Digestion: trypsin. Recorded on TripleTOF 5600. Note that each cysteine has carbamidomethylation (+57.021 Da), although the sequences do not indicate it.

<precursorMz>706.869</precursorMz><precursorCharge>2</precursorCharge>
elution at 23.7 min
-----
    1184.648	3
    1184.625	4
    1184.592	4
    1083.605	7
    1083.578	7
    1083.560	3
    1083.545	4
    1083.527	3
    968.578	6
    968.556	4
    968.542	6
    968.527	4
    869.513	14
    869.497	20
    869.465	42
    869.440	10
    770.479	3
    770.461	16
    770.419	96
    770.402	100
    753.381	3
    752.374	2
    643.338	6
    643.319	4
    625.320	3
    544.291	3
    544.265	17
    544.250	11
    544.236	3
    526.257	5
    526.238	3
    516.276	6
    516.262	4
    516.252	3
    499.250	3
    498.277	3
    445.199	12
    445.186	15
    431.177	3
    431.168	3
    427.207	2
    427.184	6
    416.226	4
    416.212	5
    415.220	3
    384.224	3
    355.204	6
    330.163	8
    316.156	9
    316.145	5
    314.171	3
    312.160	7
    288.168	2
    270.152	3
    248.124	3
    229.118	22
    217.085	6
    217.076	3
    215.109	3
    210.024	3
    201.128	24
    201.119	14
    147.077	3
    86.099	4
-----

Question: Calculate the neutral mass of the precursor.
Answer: Applying (m/z − 1.00728) × 2 yields 1411.723 Da.

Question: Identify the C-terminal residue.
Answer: Glutamine, i.e. Q.

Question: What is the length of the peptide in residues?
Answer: 13 residues long.

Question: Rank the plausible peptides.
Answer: DLTDVVPTRPATQ
Estimated probability: 0.99
Other contenders: nothing close

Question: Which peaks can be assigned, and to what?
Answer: imm(L/I) at 86.099; y1 at 147.077; b2 at 229.118; y2 at 248.124; b3-H2O at 312.160; internal DVV at 314.171; b3 at 330.163; internal TDVV at 415.220; y4 at 416.212; b4-H2O at 427.184; b4 at 445.199; b5-H2O at 526.257; b5 at 544.265; b6-H2O at 625.320; b6 at 643.338; y7-NH3 at 753.381; y7 at 770.419; y8 at 869.497; y9 at 968.556; y10 at 1083.578; y11 at 1184.625

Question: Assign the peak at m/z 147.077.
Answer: Ion y1 is the peak at m/z 147.077: the last residue (Q), charge 1+.

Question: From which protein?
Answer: Sulfurtransferase (SGL43_05731, A0ABM9H4W5), residues 122 to 134; it is shared, with other genes numbering 1.